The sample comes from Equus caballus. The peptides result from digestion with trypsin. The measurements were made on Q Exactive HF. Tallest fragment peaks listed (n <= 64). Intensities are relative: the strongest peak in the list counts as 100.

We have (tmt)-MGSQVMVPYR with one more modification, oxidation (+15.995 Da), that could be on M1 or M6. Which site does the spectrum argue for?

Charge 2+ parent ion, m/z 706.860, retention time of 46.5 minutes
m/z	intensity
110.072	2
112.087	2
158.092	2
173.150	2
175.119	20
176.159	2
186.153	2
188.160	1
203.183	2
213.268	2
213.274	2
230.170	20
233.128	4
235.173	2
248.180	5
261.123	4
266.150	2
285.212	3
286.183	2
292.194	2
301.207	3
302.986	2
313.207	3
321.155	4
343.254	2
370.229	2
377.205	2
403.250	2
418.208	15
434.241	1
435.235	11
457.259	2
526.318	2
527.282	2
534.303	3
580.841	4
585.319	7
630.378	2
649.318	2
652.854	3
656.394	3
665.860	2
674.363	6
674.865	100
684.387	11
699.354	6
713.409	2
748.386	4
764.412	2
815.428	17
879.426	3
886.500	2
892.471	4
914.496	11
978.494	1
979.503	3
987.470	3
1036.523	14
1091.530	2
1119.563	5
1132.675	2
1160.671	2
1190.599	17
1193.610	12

Assigned site M1: (tmt)-M(ox)GSQVMVPYR. M1, not M6, is consistent with b5 at 748.386, y7 at 892.471 and y9 at 1036.523.

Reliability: 0.99
Fragment annotation:
112.087	imm(R-NH3)
158.092	y1-NH3
175.119	y1
230.170	intact tag
321.155	y2-NH3
370.229	b2-CH4SO
377.205	b1
418.208	y3-NH3
435.235	y3
457.259	b3-CH4SO
534.303	y4
585.319	b4-CH4SO
649.318	b4
674.865	precursor-CH4SO²⁺
684.387	b5-CH4SO
748.386	b5
764.412	y6
815.428	b6-CH4SO
879.426	b6
892.471	y7
914.496	b7-CH4SO
978.494	b7
979.503	y8
1036.523	y9